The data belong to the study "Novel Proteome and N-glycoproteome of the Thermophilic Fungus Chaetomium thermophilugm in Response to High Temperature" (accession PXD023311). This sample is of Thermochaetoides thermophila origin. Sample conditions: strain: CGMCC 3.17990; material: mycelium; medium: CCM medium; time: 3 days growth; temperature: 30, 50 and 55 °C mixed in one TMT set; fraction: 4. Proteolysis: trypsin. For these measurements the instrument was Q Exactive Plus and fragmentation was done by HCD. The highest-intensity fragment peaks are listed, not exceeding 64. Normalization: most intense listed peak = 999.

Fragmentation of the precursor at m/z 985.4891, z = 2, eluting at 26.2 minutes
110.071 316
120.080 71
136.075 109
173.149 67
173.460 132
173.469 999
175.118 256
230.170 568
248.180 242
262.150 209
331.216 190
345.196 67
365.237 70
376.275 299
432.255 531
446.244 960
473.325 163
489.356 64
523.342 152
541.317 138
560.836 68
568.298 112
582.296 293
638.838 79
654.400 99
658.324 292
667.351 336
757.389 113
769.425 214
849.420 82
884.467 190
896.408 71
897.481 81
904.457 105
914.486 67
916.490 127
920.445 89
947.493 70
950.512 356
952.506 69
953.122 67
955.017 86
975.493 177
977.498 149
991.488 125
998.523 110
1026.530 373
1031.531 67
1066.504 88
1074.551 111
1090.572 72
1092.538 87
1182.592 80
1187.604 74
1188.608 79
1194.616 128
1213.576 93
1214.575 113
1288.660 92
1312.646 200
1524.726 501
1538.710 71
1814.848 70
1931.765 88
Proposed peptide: (+229.16)-TDPDVFAVGYEDGSIR (99%)
PTMs: a TMT 6/10/11-plex tag on the N-terminus
Elemental formula: C84[13C]4H133N20[15N]O30
Calculated mass: 1968.9632 Da
Error: +0.2 ppm
Intensity explained: 40%
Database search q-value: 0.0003
Protein match: Small-subunit processome Utp12 domain-containing protein (CTHT_0003430, G0RZL9)
Precursor neutral mass: 1968.964 Da
Ions assigned:
446.24  b2
230.17  tag ion
432.26  y4
1524.73  y14
658.32  b4
175.12  y1
1312.65  y12
331.22  b1
975.49  b7
1214.58  y11 iso1
757.39  b5
1074.55  b8
136.08  imm(Y)
904.46  b6
1213.58  y11
1066.50  y10
896.41  y8
1538.71  b12
120.08  imm(F)
947.49  a7